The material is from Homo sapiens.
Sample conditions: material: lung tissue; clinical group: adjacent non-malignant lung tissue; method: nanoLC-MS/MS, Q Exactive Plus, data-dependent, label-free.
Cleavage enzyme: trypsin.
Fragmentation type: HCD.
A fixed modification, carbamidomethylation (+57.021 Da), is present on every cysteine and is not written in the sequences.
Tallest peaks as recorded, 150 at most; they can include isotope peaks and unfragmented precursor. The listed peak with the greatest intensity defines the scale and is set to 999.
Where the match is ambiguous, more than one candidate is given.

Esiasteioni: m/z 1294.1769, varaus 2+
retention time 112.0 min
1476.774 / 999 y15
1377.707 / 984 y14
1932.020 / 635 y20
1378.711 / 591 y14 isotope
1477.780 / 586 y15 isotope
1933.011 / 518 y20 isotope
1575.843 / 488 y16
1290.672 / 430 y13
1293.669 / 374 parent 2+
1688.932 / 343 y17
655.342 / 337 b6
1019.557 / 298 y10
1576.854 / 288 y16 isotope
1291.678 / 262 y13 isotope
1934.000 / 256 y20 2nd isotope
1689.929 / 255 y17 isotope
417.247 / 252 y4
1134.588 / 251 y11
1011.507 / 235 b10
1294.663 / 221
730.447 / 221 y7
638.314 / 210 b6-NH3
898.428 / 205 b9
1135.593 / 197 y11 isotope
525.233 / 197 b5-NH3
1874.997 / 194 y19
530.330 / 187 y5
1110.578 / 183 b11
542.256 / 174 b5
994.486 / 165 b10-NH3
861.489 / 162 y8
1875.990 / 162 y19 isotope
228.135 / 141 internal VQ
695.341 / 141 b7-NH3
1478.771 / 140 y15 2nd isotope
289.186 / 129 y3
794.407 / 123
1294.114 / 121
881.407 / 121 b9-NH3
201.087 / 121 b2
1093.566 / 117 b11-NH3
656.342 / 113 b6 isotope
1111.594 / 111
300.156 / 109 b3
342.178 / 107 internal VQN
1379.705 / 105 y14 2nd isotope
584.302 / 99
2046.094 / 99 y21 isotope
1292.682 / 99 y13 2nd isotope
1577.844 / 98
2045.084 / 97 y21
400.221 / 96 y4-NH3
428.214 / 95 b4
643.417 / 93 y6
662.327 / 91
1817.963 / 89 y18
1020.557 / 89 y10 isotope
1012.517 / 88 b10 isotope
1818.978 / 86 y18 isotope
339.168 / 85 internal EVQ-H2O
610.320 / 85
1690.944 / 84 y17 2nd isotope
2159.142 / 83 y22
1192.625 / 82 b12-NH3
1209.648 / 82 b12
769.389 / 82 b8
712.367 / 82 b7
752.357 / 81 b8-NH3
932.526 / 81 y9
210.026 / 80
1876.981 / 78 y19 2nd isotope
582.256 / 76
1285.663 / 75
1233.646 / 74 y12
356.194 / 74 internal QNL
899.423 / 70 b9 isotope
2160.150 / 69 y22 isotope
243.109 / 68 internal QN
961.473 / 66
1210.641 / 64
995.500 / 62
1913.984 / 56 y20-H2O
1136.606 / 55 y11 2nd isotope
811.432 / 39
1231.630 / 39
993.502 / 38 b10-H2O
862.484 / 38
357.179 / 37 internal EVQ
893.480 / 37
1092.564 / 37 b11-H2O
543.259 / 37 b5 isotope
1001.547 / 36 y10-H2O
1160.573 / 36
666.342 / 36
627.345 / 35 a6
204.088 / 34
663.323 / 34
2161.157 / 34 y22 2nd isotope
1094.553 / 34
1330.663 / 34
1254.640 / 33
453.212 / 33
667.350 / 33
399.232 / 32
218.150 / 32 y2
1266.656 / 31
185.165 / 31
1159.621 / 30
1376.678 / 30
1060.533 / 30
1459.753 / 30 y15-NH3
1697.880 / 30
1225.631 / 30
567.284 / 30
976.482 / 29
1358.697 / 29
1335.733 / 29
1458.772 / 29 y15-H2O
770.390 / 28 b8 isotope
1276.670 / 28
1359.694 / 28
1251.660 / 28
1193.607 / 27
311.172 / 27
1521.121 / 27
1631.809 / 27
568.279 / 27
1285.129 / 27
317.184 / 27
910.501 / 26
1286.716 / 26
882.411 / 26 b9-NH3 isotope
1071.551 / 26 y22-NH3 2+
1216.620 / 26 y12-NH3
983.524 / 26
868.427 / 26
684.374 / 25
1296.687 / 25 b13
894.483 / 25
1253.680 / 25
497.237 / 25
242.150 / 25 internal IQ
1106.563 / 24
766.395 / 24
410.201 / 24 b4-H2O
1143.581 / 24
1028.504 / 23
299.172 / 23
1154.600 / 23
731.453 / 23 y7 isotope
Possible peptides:
#1 AEVQNLGGELVVSGVDSAMSLIQAAK selected as M+1: fairly high
PTMs: none
Explained intensity: 84%
Cleavages seen: 23 of 25
Protein match: Catenin alpha-1 (CTNNA1, P35221)
Protein positions: 798-823
Neutral mass: 2586.339 Da (M+1 peak)
Stretches of unproven order: A1-E2, A25-K26